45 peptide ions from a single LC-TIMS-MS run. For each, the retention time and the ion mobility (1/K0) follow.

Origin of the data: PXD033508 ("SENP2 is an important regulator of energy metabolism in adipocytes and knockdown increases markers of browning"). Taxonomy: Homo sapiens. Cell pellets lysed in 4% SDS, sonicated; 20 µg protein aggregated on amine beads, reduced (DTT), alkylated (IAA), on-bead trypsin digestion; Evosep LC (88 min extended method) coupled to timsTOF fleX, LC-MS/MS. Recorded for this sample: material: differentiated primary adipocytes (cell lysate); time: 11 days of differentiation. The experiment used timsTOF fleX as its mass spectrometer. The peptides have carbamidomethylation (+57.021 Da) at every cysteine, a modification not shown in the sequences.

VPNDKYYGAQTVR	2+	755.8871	7.4	0.978
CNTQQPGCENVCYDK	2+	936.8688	6.8	1.058
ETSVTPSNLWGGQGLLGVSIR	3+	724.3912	68.3	0.965
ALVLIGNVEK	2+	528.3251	34.6	0.848
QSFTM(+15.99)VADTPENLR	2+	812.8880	27.2	1.010
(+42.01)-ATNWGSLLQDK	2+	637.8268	58.4	0.931
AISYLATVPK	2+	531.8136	29.8	0.851
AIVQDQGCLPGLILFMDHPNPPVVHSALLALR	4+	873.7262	79.1	1.059
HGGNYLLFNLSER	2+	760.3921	45.7	0.991
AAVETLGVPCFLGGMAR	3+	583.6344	62.9	0.771
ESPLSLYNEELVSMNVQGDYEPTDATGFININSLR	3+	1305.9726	79.3	1.100
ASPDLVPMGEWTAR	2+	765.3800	47.0	1.002
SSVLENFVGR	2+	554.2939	40.4	0.839
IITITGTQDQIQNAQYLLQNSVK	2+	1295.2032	65.5	1.300
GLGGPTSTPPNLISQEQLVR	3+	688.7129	43.6	0.907
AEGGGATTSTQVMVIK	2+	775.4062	19.8	0.982
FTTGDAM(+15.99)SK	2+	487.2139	4.8	0.791
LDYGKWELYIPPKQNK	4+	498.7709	40.9	0.805
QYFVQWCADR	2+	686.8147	38.5	0.941
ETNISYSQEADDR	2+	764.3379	7.8	0.976
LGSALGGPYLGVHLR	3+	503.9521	40.4	0.815
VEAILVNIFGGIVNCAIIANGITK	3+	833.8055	80.9	0.953
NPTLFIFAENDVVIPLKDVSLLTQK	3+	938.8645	79.9	1.059
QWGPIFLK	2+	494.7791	51.6	0.837
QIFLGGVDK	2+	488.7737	27.3	0.807
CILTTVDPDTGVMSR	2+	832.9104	37.0	1.036
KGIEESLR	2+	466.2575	6.2	0.812
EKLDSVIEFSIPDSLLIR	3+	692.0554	75.9	0.856
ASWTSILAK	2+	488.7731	42.6	0.804
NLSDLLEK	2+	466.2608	35.7	0.798
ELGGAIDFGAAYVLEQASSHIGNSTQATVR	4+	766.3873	78.1	0.982
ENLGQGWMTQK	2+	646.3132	28.2	0.912
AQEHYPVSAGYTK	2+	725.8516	7.0	0.978
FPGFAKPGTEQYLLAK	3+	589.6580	41.3	0.871
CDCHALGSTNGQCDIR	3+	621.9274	6.8	0.805
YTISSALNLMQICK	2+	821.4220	61.4	1.041
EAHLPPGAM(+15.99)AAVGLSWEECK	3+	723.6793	38.7	0.888
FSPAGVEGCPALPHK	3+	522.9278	21.6	0.842
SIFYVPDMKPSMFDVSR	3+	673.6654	60.5	0.832
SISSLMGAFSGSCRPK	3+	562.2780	45.6	0.842
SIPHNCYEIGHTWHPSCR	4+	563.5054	17.4	0.840
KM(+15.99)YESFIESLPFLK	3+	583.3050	68.3	0.820
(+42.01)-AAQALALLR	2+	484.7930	70.4	0.825
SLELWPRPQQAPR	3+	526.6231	33.5	0.836
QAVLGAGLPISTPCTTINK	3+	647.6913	43.9	0.896